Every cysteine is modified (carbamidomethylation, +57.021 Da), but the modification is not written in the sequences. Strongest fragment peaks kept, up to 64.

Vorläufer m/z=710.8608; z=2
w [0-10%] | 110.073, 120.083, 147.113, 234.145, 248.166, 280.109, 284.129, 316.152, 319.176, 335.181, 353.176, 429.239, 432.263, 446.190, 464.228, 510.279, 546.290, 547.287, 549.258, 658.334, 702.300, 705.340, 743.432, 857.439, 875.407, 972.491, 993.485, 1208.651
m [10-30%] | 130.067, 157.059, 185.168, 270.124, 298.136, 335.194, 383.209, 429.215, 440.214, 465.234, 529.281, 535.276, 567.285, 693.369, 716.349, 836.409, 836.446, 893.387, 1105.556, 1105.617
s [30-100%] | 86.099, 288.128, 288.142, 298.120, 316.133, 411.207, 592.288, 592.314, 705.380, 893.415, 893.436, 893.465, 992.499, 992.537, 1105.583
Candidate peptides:
#1 EWLVGMLGAESTK - confident, 99%
Modified residues: none
Elemental formula: C63H101N15O20S
Calculated mass: 1419.7068 Da
Mass error: +0.2 ppm
Share of listed intensity explained: 48%
Cleavages seen: 10 of 12
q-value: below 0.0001
Protein's organism: Homo sapiens
Observed mass: 1419.707 Da
Stretches of unproven order: E1-W2, S11-T12
Assigned peaks: Imm-L/I = 86.099 | y1 = 147.113 | y6-NH3^2 = 288.142 | b2-H2O = 298.120 | b2 = 316.133 | y3 = 335.194 | b3-H2O = 411.207 | b3 = 429.215 | y4 = 464.228 | b4-H2O = 510.279 | y5 = 535.276 | b5-H2O = 567.285 | y6 = 592.288 | y7 = 705.380 | b6 = 716.349 | y8 = 836.409 | y9 = 893.436 | y10 = 992.499 | y11 = 1105.583

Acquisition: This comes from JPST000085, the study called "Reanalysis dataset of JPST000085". The sample was taken from Homo sapiens. Experimental condition: strain: 585A1 induced pluripotent stem cell line; material: cells. Proteolysis: trypsin. Data were collected on TripleTOF 5600.